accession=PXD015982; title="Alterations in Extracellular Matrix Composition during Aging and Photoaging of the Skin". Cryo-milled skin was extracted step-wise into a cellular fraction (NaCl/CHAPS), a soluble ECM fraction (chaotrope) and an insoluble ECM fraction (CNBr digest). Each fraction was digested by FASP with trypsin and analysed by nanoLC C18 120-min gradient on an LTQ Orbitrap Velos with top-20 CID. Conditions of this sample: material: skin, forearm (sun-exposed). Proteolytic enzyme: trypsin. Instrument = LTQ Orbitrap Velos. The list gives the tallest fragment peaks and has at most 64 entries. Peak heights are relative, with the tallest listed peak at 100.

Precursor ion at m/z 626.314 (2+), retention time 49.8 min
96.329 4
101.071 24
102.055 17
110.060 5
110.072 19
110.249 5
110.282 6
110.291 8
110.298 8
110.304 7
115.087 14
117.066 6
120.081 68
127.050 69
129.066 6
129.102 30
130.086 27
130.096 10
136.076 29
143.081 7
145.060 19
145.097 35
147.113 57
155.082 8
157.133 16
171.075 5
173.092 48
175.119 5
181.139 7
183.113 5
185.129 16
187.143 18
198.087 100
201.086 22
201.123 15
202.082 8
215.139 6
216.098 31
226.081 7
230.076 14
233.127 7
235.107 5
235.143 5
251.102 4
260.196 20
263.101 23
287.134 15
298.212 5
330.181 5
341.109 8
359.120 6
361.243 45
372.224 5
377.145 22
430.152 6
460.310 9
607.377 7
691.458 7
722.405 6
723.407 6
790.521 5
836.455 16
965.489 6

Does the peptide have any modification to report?
Yes, the peptide carries carbamylation on the N-terminus.

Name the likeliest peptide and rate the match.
{"(carb)-TAAENDFVTLK": "fairly high, 90%"}

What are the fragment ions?
* 102.055 = Imm-E
* 115.087 = int. AA-CO
* 117.066 = a1+
* 120.081 = Imm-F
* 129.102 = y1-H2O+
* 130.086 = y1-NH3+
* 143.081 = int. AA
* 145.060 = b1+
* 147.113 = y1+
* 173.092 = int. AE-CO
* 183.113 = int. VT-H2O
* 187.143 = int. TL-CO
* 198.087 = b2-H2O+
* 201.086 = int. AE
* 201.123 = int. VT
* 202.082 = int. ND-CO
* 215.139 = int. TL
* 216.098 = b2+
* 230.076 = int. ND
* 235.107 = int. DF-CO
* 260.196 = y2+
* 263.101 = int. DF
* 287.134 = b3+
* 341.109 = int. END-H2O
* 359.120 = int. END
* 361.243 = y3+
* 377.145 = int. NDF
* 430.152 = int. AEND
* 460.310 = y4+
* 607.377 = y5+
* 722.405 = y6+
* 836.455 = y7+
* 965.489 = y8+

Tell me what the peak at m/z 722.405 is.
m/z 722.405 = y6+; the last 6 residues (DFVTLK), charge 1+.

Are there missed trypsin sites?
No missed sites.